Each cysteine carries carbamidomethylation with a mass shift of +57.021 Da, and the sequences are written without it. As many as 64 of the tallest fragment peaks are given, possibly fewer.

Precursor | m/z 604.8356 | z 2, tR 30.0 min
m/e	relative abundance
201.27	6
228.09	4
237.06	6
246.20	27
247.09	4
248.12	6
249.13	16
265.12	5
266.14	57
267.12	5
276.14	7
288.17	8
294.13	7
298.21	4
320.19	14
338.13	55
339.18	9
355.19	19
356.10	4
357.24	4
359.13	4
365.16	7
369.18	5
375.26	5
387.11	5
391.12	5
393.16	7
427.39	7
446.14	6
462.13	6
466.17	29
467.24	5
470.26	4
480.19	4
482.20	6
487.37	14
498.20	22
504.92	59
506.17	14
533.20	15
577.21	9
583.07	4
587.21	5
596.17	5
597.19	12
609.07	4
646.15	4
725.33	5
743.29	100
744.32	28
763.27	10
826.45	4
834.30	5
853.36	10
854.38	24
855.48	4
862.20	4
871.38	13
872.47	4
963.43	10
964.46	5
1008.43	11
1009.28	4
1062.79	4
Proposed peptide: TVHQPISAEVK, 99%
Mods: none
Formula: C53H89N15O17
Calculated monoisotopic mass: 1207.6561 Da
Precursor mass error: +0.5 ppm
Explained intensity: 58%
Source protein: Urease subunit gamma (ureA, P75030)
Protein positions: 94-104
Termini: one end was not made by the enzyme
Residues the ladder does not order: T1-V2, P5-I6, V10-K11
Fragment ions:
228.09,y2-H2O
246.20,y2
320.19,b3-H2O
338.13,b3
375.26,y3
446.14,y4
466.17,b4
467.24,b4 iso1
504.92,y9(2+)
533.20,y5
725.33,y7-H2O
743.29,y7
744.32,y7 iso1
763.27,b7
834.30,b8
853.36,y8-H2O
854.38,y8-NH3
855.48,y8-NH3 iso1
871.38,y8
872.47,y8 iso1
963.43,b9
964.46,b9 iso1
1008.43,y9
1009.28,y9 iso1

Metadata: The sample was sourced from Bacillus subtilis subsp. subtilis NCIB 3610 = ATCC 6051 = DSM 10. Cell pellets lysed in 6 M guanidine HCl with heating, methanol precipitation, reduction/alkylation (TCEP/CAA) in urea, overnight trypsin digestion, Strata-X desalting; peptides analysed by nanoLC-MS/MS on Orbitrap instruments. The sample: strain: NCIB 3610; material: pellicle biofilm cells; time: 28 h. The peptides come from proteins digested with trypsin. The spectra were recorded with HCD fragmentation. Expect fragment mass errors of up to 0.5 m/z.